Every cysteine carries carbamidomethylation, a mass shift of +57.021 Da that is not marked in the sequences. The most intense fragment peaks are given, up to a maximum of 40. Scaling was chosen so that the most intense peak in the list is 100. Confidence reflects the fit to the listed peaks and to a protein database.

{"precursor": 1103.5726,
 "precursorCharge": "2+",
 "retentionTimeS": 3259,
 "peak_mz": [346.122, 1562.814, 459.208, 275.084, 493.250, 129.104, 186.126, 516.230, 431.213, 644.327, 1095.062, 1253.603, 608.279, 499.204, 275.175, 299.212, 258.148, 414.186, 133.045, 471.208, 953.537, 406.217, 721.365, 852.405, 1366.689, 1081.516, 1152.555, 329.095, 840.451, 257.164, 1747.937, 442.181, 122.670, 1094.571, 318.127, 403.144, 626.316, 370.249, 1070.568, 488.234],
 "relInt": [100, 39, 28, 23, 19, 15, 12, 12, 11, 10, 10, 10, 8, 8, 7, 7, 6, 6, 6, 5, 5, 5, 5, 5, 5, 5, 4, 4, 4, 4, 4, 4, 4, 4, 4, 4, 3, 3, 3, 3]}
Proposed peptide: CNALGKPVITATQMLDSMQK - very strong
Precursor mass error: +15.9 ppm | Matched intensity: 95% | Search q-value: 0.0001 | Protein: Pyruvate kinase (pyk, A0A2R8A0K1) | Taxon: Carnobacterium divergens | Observed mass: 2205.131 Da
What each peak is: {"129.104": "y1-H2O", "133.045": "a1", "186.126": "int GK", "257.164": "y2-H2O", "258.148": "y2-NH3", "275.084": "b2", "275.175": "y2", "299.212": "int LGK", "318.127": "a3", "329.095": "b3-NH3", "346.122": "b3", "370.249": "int ALGK", "406.217": "y3", "431.213": "a4", "442.181": "b4-NH3", "459.208": "b4", "488.234": "a5", "493.250": "y4", "499.204": "b5-NH3", "516.230": "b5", "608.279": "y5", "626.316": "b6-H2O", "644.327": "b6", "721.365": "y6", "840.451": "b8", "852.405": "y7", "953.537": "b9", "1081.516": "y9", "1094.571": "parent-H2O++", "1095.062": "parent-NH3++", "1152.555": "y10", "1253.603": "y11", "1366.689": "y12", "1562.814": "y14", "1747.937": "y16"}

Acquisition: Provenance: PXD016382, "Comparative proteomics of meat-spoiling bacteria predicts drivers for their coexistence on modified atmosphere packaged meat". The peptides come from proteins digested with trypsin. Instrument: Q Exactive HF-X; fragmentation: HCD.